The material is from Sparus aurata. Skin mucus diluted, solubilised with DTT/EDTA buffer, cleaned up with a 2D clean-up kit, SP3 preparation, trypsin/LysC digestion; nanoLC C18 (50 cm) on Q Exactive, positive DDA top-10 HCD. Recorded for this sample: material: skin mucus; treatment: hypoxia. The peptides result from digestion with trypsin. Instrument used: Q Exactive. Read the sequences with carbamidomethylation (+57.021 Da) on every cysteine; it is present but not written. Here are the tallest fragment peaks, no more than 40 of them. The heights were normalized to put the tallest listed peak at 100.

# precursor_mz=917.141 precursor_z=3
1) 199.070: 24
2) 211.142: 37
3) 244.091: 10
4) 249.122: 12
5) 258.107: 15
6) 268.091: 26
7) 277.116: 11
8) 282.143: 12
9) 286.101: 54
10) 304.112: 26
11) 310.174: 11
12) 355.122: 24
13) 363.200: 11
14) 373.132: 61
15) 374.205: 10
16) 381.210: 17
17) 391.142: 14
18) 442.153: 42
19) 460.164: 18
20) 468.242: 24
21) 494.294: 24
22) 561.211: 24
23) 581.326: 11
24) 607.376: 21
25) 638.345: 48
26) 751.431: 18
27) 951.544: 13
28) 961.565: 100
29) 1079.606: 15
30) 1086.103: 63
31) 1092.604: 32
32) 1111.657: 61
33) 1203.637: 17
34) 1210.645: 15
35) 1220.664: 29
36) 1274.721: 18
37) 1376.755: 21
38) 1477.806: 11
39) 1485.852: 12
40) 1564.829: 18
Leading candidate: [+42.0106]-SSSSSTPPSVLLSTGVQMPLLGLGTYK
Assignment confidence: good
Mods: acetylation on the N-terminus
Monoisotopic mass: 2748.4255 Da
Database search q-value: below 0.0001
From protein: Zgc:101765 (LOC115590166, A0A671TMT1)
Residues: 2-28
Protein's organism: Sparus aurata
Observed mass: 2748.401 Da
Matched peaks: {"199.07": "b2-H2O", "211.14": "internal PL", "282.14": "internal PPS", "286.10": "b3-H2O", "304.11": "b3", "310.17": "y2", "373.13": "b4-H2O", "381.21": "internal PPSV", "391.14": "b4", "460.16": "b5-H2O", "468.24": "y4", "494.29": "internal PPSVL", "561.21": "b6-H2O", "581.33": "y5", "607.38": "internal PPSVLL", "638.35": "y6", "751.43": "y7", "961.57": "y9", "1086.10": "y21 2+", "1092.60": "y10", "1203.64": "y11-NH3", "1220.66": "y11", "1376.76": "y13", "1477.81": "y14", "1564.83": "y15"}